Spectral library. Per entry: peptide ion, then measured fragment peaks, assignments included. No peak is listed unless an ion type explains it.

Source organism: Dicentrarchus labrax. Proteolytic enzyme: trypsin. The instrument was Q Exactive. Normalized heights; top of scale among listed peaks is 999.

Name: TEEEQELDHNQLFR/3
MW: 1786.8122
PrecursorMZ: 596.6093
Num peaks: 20
158.093 91 y1-NH3
175.119 394 y1
203.103 999 a2
213.087 157 b2-H2O
231.098 592 b2
322.187 180 y2
407.719 141 y6^2
435.272 152 y3
563.329 130 y4
586.296 76 y9^2
641.321 80 y10-H2O^2
641.814 226 y10-NH3^2
677.373 348 y5
705.840 118 y11-H2O^2
770.363 170 y12-H2O^2
779.371 116 y12^2
814.432 453 y6
929.457 358 y7
1042.544 227 y8
1171.583 149 y9
How sure: very strong

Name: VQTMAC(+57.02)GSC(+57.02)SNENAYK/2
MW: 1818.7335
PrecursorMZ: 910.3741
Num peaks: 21
136.076 132 Y immonium
147.113 270 y1
205.101 329 internal TM-CO
211.108 327 b2-NH3
228.134 999 b2
232.075 147 internal AC(+57.02)
233.096 141 internal TM
304.132 156 internal TMA
310.176 255 y2
311.172 415 b3-H2O
329.182 688 b3
495.258 164 y4
624.301 238 y5
825.374 306 y7
901.372 151 prec-H2O^2
985.407 264 y8
1072.441 222 y9
1129.461 716 y10
1289.488 762 y11
1360.526 668 y12
1592.621 356 y14
How sure: very strong

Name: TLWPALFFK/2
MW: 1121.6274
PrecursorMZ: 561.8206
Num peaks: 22
84.081 67 K-NH3 immonium
86.097 754 L/I immonium
120.081 125 F immonium
129.102 74 y1-H2O
130.086 42 y1-NH3
141.102 48 internal PA-CO
147.113 88 y1
159.092 999 W immonium
169.097 105 internal PA
187.144 697 a2
215.139 153 b2
276.171 30 y2-H2O
282.181 151 internal PAL
294.181 106 y2
429.249 90 internal PALF
441.249 100 y3
446.239 27 y7-NH3^2
554.333 76 y4
576.318 41 internal PALFF
625.369 50 y5
722.422 460 y6
908.499 72 y7
How sure: very strong

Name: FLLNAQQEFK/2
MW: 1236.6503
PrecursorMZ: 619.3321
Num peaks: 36
86.097 842 L/I immonium
87.056 19 N immonium
101.071 54 Q immonium
102.055 21 E immonium
120.081 999 F immonium
129.102 200 y1-H2O
130.086 67 y1-NH3
147.113 133 y1
199.180 133 internal LL-CO
200.139 28 internal LN-CO
227.175 35 internal LL
228.134 57 internal LN
233.165 800 a2
240.097 26 internal QE-H2O
257.124 23 internal QQ
258.109 36 internal QE
261.160 389 b2
276.170 26 y2-H2O
294.181 112 y2
299.170 46 internal LNA
314.146 31 internal NAQ
374.243 27 b3
405.213 56 y3-H2O
423.223 53 y3
442.205 27 internal NAQQ
533.271 39 y4-H2O
534.255 62 y4-NH3
551.283 90 y4
661.330 32 y5-H2O
662.312 64 y5-NH3
679.341 75 y5
750.378 165 y6
847.393 46 y7-NH3
864.420 261 y7
960.477 28 y8-NH3
977.504 287 y8
How sure: very strong